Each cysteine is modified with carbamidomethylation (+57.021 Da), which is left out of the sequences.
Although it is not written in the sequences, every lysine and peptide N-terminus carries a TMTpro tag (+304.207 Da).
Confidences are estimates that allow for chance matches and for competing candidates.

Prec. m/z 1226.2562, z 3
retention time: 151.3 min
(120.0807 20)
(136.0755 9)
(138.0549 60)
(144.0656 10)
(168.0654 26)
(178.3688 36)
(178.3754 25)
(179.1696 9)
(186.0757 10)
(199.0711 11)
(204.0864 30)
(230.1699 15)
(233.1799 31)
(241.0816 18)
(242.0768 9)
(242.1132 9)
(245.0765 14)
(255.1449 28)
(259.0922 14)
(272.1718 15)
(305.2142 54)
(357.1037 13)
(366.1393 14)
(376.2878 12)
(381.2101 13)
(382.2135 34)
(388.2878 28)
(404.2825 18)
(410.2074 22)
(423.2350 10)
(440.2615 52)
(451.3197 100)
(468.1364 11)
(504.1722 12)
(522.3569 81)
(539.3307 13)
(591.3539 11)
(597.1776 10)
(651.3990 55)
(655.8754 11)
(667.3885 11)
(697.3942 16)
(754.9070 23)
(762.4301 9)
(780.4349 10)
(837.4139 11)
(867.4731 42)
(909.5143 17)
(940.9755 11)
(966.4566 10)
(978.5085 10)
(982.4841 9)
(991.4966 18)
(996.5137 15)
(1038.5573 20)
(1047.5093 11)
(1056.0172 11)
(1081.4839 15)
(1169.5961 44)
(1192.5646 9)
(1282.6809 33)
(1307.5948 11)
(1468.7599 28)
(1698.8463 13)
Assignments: 272.1718 is y_2 +PR, 440.2615 is y_4 +PA, 539.3307 is y_5 +V, 667.3885 is y_6 +Q, 909.5143 is y_8 +EI, 1038.5573 is y_9 +E, 1169.5961 is y_10 +M, 1282.6809 is y_11 +L, 1468.7599 is y_12 +W, 1698.8463 is y_14 +TE, 404.2825 is b_1 +V, 591.3539 is b_5(2+), 655.8754 is b_6(2+) +E, 255.1449 is y_2-NH3, 423.2350 is y_4-NH3, 697.3942 is b_7-H3PO4(2+), 754.9070 is b_8-H3PO4(2+), 940.9755 is b_11-H3PO4(2+), 991.4966 is b_12-H3PO4(2+), 1056.0172 is b_13-H3PO4(2+), 376.2878 is a_1, 305.2142 is intact tag
Ranked matches:
#1 VSKEEET[Phospho]DENETEWLMEEIQVPAPR (0.98)
Modified residues: phosphorylation on T7
Formula: C143[13C]14H249N34[15N]4O58PS
Mass error: -1.2 ppm
Cleavages seen: 13 of 24
From protein: Cation-independent mannose-6-phosphate receptor (Igf2r, Q07113)
Residues: 2346-2370

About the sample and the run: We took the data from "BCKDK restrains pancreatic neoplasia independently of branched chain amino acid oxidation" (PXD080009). The sample derives from Mus musculus. Conditions of this sample: material: pancreas tissue; extract: phosphopeptide enrichment (Fe-NTA). The enzyme used for digestion was trypsin. Instrument used: Orbitrap Fusion Lumos. Fragmentation used: HCD.